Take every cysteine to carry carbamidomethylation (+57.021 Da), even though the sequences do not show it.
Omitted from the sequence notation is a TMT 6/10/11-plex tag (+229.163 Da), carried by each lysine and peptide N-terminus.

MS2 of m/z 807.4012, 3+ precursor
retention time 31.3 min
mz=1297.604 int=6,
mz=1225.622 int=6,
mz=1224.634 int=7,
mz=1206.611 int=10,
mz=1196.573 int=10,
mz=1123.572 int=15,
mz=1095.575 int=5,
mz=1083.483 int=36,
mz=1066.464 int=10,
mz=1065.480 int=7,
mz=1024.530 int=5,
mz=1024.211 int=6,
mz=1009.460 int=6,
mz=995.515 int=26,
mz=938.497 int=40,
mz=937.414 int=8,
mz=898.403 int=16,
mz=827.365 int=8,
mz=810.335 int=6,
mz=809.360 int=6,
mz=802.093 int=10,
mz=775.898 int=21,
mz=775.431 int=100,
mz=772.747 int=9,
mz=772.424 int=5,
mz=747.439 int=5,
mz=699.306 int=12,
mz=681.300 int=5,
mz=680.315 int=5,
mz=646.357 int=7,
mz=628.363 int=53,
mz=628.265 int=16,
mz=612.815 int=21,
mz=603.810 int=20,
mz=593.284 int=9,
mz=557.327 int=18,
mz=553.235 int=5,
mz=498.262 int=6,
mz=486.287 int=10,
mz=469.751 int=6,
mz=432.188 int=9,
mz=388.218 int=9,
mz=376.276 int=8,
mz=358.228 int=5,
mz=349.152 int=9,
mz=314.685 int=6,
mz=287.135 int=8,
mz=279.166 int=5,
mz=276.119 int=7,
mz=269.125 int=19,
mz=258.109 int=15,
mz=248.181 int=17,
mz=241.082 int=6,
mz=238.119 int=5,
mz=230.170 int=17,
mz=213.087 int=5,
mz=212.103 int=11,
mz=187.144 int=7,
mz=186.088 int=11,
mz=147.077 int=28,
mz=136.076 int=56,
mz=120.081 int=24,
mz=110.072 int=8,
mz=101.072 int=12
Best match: QQAAFYGQTLGQAQAHSQEQ
Est. probability: 99%
Monoisotopic mass: 2419.1719 Da | Precursor mass error: +4.1 ppm | Explained intensity: 73% | Backbone bonds with an ion: 16 of 19 | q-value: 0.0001 | Taxon: Rattus norvegicus | Order not shown by the fragments: G11-Q12, H16-Q18
Assigned peaks:
* 147.077 = y1
* 276.119 = y2
* 628.265 = y5
* 699.306 = y6
* 827.365 = y7
* 898.403 = y8
* 1083.483 = y10
* 1196.573 = y11
* 1297.604 = y12
* 358.228 = b1
* 486.287 = b2
* 557.327 = b3
* 628.363 = b4
* 775.431 = b5
* 938.497 = b6
* 995.515 = b7
* 1123.572 = b8
* 1224.634 = b9
* 258.109 = y2-H2O
* 681.300 = y6-H2O
* 809.360 = y7-H2O
* 810.335 = y7-NH3
* 1065.480 = y10-H2O
* 1066.464 = y10-NH3
* 1206.611 = b9-H2O
* 747.439 = a5
* 1095.575 = a8
* 186.088 = internal GQ
* 269.125 = internal GQT-H2O
* 287.135 = internal GQT
* 349.152 = internal YGQ
* 101.072 = Imm-Q
* 110.072 = Imm-H
* 120.081 = Imm-F
* 136.076 = Imm-Y
* 230.170 = whole tag

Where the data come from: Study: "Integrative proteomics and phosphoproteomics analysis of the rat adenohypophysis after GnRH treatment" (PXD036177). Species of origin: Rattus norvegicus. Recorded for this sample: material: adenohypophysis; multiplexed conditions: negative control and GnRH (gonadorelin) treated. The peptides result from digestion with trypsin. Fragment spectra were generated by HCD and measured on Q Exactive HF.